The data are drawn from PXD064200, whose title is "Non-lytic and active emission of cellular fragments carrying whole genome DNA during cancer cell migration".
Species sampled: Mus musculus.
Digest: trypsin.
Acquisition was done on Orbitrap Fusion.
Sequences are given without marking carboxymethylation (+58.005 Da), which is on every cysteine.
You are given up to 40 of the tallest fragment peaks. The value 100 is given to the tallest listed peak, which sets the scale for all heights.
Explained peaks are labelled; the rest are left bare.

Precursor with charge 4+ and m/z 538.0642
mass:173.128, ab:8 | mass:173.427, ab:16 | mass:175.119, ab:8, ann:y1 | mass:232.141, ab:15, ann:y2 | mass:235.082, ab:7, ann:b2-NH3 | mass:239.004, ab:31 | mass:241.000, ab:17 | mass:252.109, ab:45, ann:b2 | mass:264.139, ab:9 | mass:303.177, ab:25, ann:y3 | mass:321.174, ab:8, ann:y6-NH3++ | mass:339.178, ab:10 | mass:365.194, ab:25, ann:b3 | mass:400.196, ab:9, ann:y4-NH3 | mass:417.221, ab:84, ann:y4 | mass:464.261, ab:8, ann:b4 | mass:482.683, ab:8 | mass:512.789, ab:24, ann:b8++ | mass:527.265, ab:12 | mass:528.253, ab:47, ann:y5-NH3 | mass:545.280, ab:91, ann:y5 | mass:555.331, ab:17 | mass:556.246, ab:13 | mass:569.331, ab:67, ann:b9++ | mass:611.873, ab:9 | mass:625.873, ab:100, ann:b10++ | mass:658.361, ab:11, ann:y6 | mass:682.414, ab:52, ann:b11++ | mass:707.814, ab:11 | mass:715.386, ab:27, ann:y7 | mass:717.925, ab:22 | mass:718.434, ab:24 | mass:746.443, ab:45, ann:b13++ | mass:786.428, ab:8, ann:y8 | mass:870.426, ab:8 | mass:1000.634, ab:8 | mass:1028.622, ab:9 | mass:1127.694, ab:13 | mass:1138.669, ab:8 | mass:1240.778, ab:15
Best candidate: NHLVLYRQLLLAGLQNAGR (0.99)
Modified residues: none; Elemental formula: C96H161N31O25; Monoisotopic mass: 2148.2280 Da; Backbone bonds with an ion: 14 of 18; Neutral mass: 2148.228 Da